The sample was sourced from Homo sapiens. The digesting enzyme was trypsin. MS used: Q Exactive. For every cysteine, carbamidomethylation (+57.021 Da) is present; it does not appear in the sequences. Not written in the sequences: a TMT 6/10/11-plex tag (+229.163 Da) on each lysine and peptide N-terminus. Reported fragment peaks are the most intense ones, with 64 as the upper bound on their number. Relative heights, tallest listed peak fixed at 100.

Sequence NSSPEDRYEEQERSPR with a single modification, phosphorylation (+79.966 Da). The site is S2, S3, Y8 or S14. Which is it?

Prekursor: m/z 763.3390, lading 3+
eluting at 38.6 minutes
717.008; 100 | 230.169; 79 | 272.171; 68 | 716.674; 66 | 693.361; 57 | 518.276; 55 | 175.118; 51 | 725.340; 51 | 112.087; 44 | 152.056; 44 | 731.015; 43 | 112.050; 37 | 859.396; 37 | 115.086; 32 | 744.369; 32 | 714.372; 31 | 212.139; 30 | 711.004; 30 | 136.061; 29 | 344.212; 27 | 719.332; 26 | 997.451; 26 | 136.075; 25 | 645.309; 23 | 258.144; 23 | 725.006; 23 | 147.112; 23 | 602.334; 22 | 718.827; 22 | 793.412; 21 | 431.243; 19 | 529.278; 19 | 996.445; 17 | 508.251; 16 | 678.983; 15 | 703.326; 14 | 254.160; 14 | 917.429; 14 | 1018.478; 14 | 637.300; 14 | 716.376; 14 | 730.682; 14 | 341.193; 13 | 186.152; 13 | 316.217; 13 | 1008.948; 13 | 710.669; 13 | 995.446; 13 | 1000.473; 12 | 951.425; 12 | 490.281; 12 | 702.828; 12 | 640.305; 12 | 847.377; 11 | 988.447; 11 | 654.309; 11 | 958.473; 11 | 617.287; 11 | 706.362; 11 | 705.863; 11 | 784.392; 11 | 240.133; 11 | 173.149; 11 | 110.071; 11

NSSPEDRYEEQERS[+79.9663]PR, with S14 as the site. Putting the modification on S14 matches b9 2+ at 654.309, b10 2+ at 718.827 and b12 2+ at 847.377; putting it on Y8 does not. The fragment evidence, b3 at 518.276, b5 at 744.369 and b6 at 859.396, agrees with S14 but not with S3. S14, not S2, is consistent with b3 at 518.276, b5 at 744.369 and b6 at 859.396.

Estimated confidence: 90%
Labelled peaks: {"175.118": "y1", "272.171": "y2", "344.212": "b1", "431.243": "b2", "518.276": "b3", "744.369": "b5", "859.396": "b6", "508.251": "b7 2+", "654.309": "b9 2+", "718.827": "b10 2+", "847.377": "b12 2+", "254.160": "y2-H2O", "341.193": "y3-H3PO4", "316.217": "a1", "490.281": "a3", "716.376": "a5", "730.682": "precursor-H3PO4 3+", "112.087": "immonium R-NH3", "136.075": "immonium Y", "230.169": "tag ion", "719.332": "b10 2+ isotope"}